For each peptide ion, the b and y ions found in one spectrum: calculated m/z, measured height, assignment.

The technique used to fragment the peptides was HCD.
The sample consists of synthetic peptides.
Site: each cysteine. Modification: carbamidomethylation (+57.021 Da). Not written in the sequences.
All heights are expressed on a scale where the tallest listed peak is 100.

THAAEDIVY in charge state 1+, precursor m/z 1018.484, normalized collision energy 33
239.11: 98 b2, 281.15: 2 y2, 310.15: 85 b3, 381.19: 34 b4, 510.23: 24 b5
625.26: 100 b6, 738.34: 43 b7, 837.41: 13 b8

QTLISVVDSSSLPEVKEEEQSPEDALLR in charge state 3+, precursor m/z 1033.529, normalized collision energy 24
175.12: 12 y1, 230.11: 24 b2, 343.20: 24 b3, 456.28: 18 b4, 472.32: 9 y4
642.38: 6 b6, 772.38: 12 y13++, 813.45: 18 y7, 821.92: 9 y14++, 900.48: 12 y8
934.97: 50 y16++, 943.51: 6 b9, 991.51: 9 y17++, 1028.54: 41 y9, 1035.02: 12 y18++
1036.03: 6 b19++, 1078.54: 18 y19++, 1122.06: 24 y20++, 1157.58: 6 y10, 1179.57: 47 y21++
1229.10: 82 y22++, 1278.64: 29 y23++, 1286.62: 6 y11, 1314.13: 3 b24++, 1322.15: 100 y24++
1378.70: 29 y25++, 1415.66: 6 y12, 1435.24: 18 y26++, 1485.76: 3 y27++

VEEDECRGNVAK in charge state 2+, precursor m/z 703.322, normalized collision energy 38
147.11: 59 y1, 218.15: 68 y2, 229.12: 100 b2, 317.22: 12 y3, 488.20: 11 b8++
589.27: 12 y10++, 653.79: 14 y11++, 933.46: 12 y8, 1048.48: 37 y9, 1089.43: 74 b9
1177.53: 50 y10, 1188.49: 18 b10, 1259.53: 19 b11, 1306.57: 13 y11

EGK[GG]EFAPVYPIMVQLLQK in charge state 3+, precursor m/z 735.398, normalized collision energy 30
147.11: 24 y1, 275.17: 8 y2, 388.26: 11 y3, 429.21: 6 b3, 437.21: 11 b7++
501.34: 10 y4, 535.33: 81 y9++, 616.86: 26 y10++, 629.40: 18 y5, 705.32: 4 b5
728.47: 34 y6, 776.36: 30 b6, 788.40: 8 b13++, 859.51: 70 y7, 972.48: 44 b8
1069.64: 100 y9, 1135.54: 30 b9, 1232.71: 12 y10

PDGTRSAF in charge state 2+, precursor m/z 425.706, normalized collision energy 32
166.09: 11 y1, 213.09: 8 b2, 343.17: 3 b7++, 480.26: 3 y4, 581.30: 3 y5
638.33: 74 y6, 685.33: 3 b7, 753.35: 100 y7

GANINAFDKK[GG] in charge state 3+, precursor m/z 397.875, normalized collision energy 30
129.07: 100 b2, 243.11: 37 b3, 261.16: 44 y1, 361.70: 10 y5++, 389.25: 58 y2
475.26: 7 y7++, 504.28: 74 y3, 651.35: 76 y4, 722.38: 88 y5, 836.43: 90 y6

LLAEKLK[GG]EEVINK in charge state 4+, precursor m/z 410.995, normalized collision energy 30
147.11: 36 y1, 187.62: 4 y3++, 227.18: 46 b2, 237.16: 4 y4++, 261.16: 100 y2
298.21: 3 b3, 374.24: 78 y3, 472.27: 5 y11+++, 473.31: 29 y4, 487.27: 4 y7++
602.35: 15 y5, 607.86: 35 y9++, 672.38: 26 y10++, 707.90: 41 y11++, 731.39: 22 y6
973.53: 9 y7, 1086.62: 7 y8

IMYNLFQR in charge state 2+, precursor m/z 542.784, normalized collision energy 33
245.13: 15 b2, 450.25: 2 y3, 486.24: 2 y7++, 563.33: 2 y4, 677.37: 5 y5
840.44: 100 y6, 971.48: 37 y7

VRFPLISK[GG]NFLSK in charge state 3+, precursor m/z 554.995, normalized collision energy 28
147.11: 16 y1, 234.14: 27 y2, 250.65: 5 b4++, 256.18: 4 b2, 307.19: 4 b5++
347.23: 8 y3, 363.74: 7 b6++, 403.25: 18 b3, 425.74: 8 y6++, 469.26: 42 y7++
494.30: 11 y4, 525.80: 19 y8++, 608.34: 27 y5, 613.38: 100 b5, 658.88: 5 b10++
715.42: 4 b11++, 726.47: 49 b6, 758.94: 6 b12++, 813.50: 8 b7, 850.48: 16 y6
937.51: 68 y7, 1050.59: 8 y8

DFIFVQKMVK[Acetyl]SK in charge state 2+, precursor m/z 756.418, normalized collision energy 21
147.11: 15 y1, 234.14: 44 y2, 263.10: 54 b2, 376.19: 74 b3, 404.25: 40 y3
503.32: 18 y4, 523.26: 49 b4, 568.83: 96 y9++, 622.32: 35 b5, 625.37: 65 y10++
634.36: 37 y5, 639.85: 5 b10++, 698.90: 100 y11++, 750.38: 18 b6, 762.45: 45 y6
890.51: 70 y7, 989.58: 45 y8, 1009.52: 19 b8, 1108.59: 25 b9, 1136.65: 59 y9
1278.69: 28 b10, 1365.72: 8 b11

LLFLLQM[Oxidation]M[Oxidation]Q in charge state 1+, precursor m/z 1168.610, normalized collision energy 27
227.18: 18 b2, 294.11: 28 y2, 374.24: 58 b3, 441.15: 100 y3, 487.33: 52 b4
569.21: 72 y4, 600.41: 21 b5, 682.29: 46 y5, 728.47: 32 b6, 795.37: 23 y6
875.51: 43 b7, 942.44: 33 y7